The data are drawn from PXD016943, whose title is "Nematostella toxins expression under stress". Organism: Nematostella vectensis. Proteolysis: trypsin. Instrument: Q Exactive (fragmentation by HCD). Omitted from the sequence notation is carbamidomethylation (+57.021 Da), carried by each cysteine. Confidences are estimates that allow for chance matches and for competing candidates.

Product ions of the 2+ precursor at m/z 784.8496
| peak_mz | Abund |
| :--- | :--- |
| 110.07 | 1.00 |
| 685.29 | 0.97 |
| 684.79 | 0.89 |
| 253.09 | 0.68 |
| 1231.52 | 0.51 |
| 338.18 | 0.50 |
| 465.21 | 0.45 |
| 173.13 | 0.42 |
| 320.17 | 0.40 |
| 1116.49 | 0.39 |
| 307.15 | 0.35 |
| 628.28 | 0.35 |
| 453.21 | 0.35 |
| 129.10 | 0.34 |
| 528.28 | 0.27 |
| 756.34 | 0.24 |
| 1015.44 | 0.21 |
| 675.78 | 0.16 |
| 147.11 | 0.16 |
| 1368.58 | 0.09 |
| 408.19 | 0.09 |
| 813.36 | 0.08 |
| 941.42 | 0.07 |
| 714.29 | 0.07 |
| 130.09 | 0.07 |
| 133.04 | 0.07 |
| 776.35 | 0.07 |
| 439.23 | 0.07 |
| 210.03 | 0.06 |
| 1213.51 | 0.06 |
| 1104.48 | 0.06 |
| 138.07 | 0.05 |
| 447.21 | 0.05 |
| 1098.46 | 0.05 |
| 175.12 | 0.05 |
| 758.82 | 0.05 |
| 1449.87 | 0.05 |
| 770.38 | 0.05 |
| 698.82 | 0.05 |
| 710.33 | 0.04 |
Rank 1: SIHDTCVQYGTCK
Confidence: almost certain
Formula: C64H101N19O23S2; Monoisotopic mass: 1567.6759 Da; Mass error: +5.6 ppm; Bond coverage: 11 of 12; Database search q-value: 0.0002
Labelled peaks:
110.07 → imm H
129.10 → y1-H2O
130.09 → y1-NH3
133.04 → imm C(cam)
147.11 → y1
173.13 → a2
253.09 → internal-HD
307.15 → y2
320.17 → b3-H2O
338.18 → b3
408.19 → y3
447.21 → y4-H2O
453.21 → b4
465.21 → y4
628.28 → y5
675.78 → y11-H2O^2
684.79 → y11^2
685.29 → y11^2 M+1
714.29 → b6
756.34 → y6
813.36 → b7
941.42 → b8
1015.44 → y8
1098.46 → y9-H2O
1104.48 → b9
1116.49 → y9
1213.51 → y10-H2O
1231.52 → y10
1368.58 → y11